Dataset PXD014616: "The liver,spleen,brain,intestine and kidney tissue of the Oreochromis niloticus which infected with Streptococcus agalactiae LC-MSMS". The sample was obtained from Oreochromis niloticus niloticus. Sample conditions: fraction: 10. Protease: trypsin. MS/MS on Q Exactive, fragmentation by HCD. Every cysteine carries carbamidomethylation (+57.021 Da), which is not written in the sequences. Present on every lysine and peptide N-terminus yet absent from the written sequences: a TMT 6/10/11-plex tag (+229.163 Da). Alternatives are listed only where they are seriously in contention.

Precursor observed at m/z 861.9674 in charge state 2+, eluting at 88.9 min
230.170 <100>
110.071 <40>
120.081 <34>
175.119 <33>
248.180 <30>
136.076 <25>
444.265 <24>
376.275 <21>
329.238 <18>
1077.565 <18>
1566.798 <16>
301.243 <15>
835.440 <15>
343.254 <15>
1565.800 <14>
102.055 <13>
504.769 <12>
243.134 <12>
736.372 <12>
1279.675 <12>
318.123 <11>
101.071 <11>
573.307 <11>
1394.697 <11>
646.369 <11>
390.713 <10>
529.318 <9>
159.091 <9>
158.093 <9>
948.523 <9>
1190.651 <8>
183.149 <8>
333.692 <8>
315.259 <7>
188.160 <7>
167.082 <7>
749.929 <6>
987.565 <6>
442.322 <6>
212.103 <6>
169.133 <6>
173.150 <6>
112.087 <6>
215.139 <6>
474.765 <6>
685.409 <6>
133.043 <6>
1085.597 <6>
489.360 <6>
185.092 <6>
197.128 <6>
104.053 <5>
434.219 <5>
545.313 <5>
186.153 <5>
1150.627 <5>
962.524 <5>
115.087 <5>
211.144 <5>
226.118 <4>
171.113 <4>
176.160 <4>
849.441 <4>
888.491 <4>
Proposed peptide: VDEYVLELVVCR (0.99)
Molecular formula: C74[13C]4H128N17[15N]O23S | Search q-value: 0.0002 | Protein: Uridylate-specific endoribonuclease (si:dkey-222f8.3, A0A669BL65) | Residues: 259-270
Peak labels: 175.119 [y1]; 434.219 [y3]; 646.369 [y5]; 888.491 [y7]; 987.565 [y8]; 1150.627 [y9]; 1279.675 [y10]; 1394.697 [y11]; 329.238 [b1]; 444.265 [b2]; 573.307 [b3]; 736.372 [b4]; 835.440 [b5]; 948.523 [b6]; 1077.565 [b7]; 1190.651 [b8]; 158.093 [y1-NH3]; 318.123 [y2-NH3]; 301.243 [a1]; 545.313 [a3]; 102.055 [E immonium]; 112.087 [R-NH3 immonium]; 133.043 [C(cam) immonium]; 136.076 [Y immonium]; 230.170 [cleaved tag]